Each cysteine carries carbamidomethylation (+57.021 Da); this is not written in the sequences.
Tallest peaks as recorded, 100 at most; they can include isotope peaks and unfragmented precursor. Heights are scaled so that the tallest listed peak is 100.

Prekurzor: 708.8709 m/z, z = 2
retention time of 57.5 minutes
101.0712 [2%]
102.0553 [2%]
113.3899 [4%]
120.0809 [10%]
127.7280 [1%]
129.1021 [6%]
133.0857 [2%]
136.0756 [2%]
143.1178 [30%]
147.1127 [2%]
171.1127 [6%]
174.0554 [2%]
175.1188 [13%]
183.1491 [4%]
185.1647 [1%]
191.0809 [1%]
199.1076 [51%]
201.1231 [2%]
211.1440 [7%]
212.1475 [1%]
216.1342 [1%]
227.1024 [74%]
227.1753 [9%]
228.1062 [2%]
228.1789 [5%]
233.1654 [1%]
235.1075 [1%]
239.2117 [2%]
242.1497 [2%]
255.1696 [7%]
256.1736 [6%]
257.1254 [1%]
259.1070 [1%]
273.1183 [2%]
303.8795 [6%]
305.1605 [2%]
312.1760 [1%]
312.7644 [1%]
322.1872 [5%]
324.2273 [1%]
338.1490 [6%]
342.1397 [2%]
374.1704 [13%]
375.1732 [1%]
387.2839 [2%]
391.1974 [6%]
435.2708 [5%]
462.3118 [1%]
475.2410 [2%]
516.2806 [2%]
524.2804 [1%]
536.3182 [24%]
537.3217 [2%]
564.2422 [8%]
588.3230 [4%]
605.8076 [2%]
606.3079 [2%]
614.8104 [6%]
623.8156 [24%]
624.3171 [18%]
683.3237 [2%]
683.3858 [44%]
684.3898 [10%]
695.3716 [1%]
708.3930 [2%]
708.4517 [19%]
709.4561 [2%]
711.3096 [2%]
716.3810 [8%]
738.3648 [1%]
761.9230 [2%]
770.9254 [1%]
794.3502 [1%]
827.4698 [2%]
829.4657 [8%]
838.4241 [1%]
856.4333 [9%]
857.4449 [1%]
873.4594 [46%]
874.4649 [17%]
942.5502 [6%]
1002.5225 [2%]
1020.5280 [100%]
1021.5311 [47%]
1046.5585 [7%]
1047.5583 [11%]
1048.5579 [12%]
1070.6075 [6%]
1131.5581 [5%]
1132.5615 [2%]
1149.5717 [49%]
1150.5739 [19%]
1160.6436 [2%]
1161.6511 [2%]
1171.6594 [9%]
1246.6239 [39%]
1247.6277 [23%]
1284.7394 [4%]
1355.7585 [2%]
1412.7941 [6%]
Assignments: y(1) +R = 175.1188, y(2) +F = 322.1872, y(3) +I = 435.2708, y(4) +T = 536.3182, y(5) +F = 683.3858, y(6) +W[Trp->Kynurenin] = 873.4594, y(7) +F = 1020.5280, y(8) +E = 1149.5717, y(9) +P = 1246.6239, y(9)^2+ = 623.8156, b(2) +GI = 171.1127, y(2)-NH3 = 305.1605, y(6)-NH3 = 856.4333, y(7)-H2O = 1002.5225, y(8)-H2O = 1131.5581, y(9)-H2O^2+ = 614.8104, a(2) = 143.1178, internal-IP-CO = 183.1491, internal-PE-CO = 199.1076, internal-IP = 211.1440, internal-PE = 227.1024, internal-FW[Trp->Kynurenin] = 338.1490, internal-PEF = 374.1704, internal-PEFW[Trp->Kynurenin] = 564.2422, internal-PEFW[Trp->Kynurenin]F = 711.3096, Imm-E = 102.0553, Imm-F = 120.0809, internal-IP isotope = 212.1475, internal-PE isotope = 228.1062, internal-PEF isotope = 375.1732, y(4) isotope = 537.3217, y(9)^2+ isotope = 624.3171, y(5) isotope = 684.3898, y(6) isotope = 874.4649, y(7) isotope = 1021.5311, y(8)-H2O isotope = 1132.5615, y(8) isotope = 1150.5739, y(9) isotope = 1247.6277
Possible sequences:
#1 GIPEFW[Trp->Kynurenin]FTIFR [0.90]
Chemical formula: C71H97N15O16
Monoisotopic mass: 1415.7238 Da
Species: Homo sapiens
Observed mass: 1415.727 Da
Order taken from the database: G1-I2

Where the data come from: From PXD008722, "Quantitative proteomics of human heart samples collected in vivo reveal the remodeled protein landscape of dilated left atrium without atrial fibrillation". Origin (species): Homo sapiens. The peptides come from proteins digested with trypsin. Measured on Q Exactive (HCD).